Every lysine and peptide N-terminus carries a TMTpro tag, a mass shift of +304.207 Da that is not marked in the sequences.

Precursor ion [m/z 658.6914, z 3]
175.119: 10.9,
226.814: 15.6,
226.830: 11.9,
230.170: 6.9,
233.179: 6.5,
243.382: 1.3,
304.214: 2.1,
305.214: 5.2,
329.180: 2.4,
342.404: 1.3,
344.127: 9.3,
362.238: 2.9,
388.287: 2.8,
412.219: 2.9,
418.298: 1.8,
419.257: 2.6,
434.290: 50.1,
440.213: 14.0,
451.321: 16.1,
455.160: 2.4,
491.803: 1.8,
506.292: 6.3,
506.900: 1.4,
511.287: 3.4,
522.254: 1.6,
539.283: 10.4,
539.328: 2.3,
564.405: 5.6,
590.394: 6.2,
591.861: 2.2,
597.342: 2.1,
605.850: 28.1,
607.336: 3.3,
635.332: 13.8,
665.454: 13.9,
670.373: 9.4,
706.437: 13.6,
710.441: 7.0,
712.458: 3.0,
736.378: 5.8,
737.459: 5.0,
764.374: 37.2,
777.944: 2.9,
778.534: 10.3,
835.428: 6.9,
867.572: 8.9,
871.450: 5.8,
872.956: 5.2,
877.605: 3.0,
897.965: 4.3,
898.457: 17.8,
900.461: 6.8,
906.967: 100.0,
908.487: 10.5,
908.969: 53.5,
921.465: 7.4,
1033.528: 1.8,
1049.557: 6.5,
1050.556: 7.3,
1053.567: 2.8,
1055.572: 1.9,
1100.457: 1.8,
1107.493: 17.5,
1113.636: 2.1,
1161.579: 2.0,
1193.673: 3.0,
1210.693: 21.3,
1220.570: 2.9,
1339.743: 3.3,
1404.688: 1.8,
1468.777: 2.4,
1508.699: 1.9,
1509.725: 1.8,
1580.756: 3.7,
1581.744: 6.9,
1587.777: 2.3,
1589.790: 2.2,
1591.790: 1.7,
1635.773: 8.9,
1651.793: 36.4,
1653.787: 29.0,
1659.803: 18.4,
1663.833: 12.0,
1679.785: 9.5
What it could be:
* GGSEEPMDLFKR - 0.99
Modifications: only the fixed ones
Theoretical neutral mass: 1973.0537 Da
Precursor neutral mass: 1973.052 Da
Order taken from the database: none
Matched peaks: y1 175.119, y2^2+ 304.214, whole tag 305.214, internal-PMD 344.127, b1 362.238, b2 419.257, y4^2+ 434.290, y5^2+ 491.803, b3 506.292, y2-NH3 590.394, y7-NH3^2+ 597.342, y7^2+ 605.850, a4 607.336, b4 635.332, y8^2+ 670.373, a5 736.378, y3-NH3 737.459, b5 764.374, y4 867.572, b8 1107.493, y6 1113.636, y7-NH3 1193.673, y7 1210.693, b9 1220.570, y8 1339.743, y9 1468.777

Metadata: Digestion of the proteins employed trypsin. The instrument was Orbitrap Fusion Lumos.